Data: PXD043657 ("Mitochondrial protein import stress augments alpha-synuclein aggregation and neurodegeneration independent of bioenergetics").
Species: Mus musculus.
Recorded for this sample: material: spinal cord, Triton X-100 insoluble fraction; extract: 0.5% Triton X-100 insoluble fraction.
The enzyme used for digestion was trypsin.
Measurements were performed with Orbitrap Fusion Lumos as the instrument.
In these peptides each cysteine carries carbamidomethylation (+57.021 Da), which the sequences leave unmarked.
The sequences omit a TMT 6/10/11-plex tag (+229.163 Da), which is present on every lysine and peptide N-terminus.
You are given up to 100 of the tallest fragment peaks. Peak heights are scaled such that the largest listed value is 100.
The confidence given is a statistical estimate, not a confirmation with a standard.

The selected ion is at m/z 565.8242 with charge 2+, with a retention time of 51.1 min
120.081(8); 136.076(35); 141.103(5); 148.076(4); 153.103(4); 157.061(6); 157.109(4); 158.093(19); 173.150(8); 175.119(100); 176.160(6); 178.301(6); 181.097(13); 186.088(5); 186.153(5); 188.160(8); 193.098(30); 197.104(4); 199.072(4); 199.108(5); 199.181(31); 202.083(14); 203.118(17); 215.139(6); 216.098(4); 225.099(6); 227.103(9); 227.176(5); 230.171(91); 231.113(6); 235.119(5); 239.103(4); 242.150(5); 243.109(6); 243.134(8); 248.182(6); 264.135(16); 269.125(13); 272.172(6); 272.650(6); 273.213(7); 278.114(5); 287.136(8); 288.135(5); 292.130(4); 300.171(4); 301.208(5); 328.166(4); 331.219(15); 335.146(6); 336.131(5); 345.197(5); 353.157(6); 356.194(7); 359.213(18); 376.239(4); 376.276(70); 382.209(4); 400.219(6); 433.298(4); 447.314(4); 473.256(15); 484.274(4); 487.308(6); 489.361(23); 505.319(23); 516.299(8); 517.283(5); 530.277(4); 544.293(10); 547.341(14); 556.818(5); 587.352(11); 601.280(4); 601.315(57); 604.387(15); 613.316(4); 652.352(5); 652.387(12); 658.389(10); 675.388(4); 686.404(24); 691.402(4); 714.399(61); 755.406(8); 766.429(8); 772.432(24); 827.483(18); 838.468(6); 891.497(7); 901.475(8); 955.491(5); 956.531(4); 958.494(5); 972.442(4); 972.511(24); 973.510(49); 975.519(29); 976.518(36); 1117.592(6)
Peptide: ENAGLLER 0.99
Mods: only the fixed ones
Backbone bonds with an ion: 7 of 7
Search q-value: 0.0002
Organism: Mus musculus
Peaks accounted for: y1 (175.119) | tag ion (230.171) | b5 (714.399) | b4 (601.315) | a5 (686.404) | y7 (772.432) | y1-NH3 (158.093) | b1 (359.213) | b6 (827.483) | b2 (473.256) | a1 (331.219) | y5 (587.352) | y6 (658.389) | b3 (544.293) | y7-NH3 (755.406) | y2-NH3 (287.136) | a3 (516.299) | int(NAGL) (356.194) | y3-NH3 (400.219) | int(NAG) (243.109) | p-H2O^2 (556.818) | int(AGL) (242.150) | y1-H2O (157.109) | b7 (956.531)